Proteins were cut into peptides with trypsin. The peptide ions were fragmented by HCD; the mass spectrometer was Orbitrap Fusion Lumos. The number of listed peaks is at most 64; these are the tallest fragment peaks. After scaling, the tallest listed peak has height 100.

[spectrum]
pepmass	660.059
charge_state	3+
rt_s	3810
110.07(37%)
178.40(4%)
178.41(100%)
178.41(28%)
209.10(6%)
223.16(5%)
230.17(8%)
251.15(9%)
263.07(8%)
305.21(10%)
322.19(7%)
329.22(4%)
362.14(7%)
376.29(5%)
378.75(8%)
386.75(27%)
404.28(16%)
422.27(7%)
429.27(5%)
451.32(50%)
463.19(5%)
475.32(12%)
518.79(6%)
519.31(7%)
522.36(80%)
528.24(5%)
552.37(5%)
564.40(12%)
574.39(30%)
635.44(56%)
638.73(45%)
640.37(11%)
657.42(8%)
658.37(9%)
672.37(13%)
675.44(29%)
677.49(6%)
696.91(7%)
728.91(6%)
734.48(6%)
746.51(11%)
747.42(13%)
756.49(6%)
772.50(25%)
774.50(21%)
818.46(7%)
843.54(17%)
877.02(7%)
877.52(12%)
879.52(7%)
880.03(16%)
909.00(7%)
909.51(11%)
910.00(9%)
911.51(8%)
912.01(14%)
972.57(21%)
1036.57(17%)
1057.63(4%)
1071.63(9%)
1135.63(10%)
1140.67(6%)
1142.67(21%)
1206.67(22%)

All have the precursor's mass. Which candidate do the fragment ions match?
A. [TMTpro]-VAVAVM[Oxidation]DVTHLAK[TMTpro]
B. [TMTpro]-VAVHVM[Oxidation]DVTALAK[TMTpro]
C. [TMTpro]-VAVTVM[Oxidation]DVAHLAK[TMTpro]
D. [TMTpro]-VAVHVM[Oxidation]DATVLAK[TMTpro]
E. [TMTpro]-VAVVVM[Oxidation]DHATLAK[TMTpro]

Option C: [TMTpro]-VAVTVM[Oxidation]DVAHLAK[TMTpro]. Compare the matched b and y ions: 11 for A, 8 for B, 18 for C, 8 for D and 9 for E.

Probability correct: 99%
Explained peaks: imm H = 110.07, AH internal = 209.10, HL-CO internal = 223.16, HL internal = 251.15, M[Oxidation]D internal = 263.07, intact tag = 305.21, AHL internal = 322.19, VM[Oxidation]D internal = 362.14, a1 = 376.29, y4^2+ = 386.75, b1 = 404.28, y5^2+ = 422.27, y1 = 451.32, TVM[Oxidation]D internal = 463.19, b2 = 475.32, y2 = 522.36, b3 = 574.39, y3 = 635.44, parent-CH4SO^3+ = 638.73, b4-H2O = 657.42, b10^2+ = 672.37, b4 = 675.44, b11^2+ = 728.91, a5 = 746.51, b5-H2O = 756.49, y4 = 772.50, b5 = 774.50, y5 = 843.54, b7-CH4SO = 972.57, b7 = 1036.57, y7 = 1057.63, b8-CH4SO = 1071.63, b8 = 1135.63, y8-CH4SO = 1140.67, b9-CH4SO = 1142.67, b9 = 1206.67